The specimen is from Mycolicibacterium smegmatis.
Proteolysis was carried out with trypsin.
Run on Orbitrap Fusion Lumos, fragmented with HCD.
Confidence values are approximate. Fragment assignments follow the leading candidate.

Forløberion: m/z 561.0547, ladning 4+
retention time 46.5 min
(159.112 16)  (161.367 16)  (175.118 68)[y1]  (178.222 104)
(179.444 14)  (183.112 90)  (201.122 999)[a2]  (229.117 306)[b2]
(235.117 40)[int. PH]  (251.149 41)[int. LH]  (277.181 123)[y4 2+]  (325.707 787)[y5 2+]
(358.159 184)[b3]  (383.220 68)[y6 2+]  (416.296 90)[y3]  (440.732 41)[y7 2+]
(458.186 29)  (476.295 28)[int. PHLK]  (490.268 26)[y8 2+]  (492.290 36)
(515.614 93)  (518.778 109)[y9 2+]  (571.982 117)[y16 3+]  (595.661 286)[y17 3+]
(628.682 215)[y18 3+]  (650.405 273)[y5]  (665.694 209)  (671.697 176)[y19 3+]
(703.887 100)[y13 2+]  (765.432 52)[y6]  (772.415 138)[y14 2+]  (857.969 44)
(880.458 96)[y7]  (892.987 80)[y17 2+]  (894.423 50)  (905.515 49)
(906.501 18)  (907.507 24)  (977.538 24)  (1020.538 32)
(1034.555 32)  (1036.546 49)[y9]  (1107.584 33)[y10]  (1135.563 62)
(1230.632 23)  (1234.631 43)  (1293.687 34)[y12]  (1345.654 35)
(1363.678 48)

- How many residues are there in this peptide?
  Residue count: 21.

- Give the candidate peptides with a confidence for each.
    DLEVAGLHLSVAGVDDPHLKR [confident, 99%]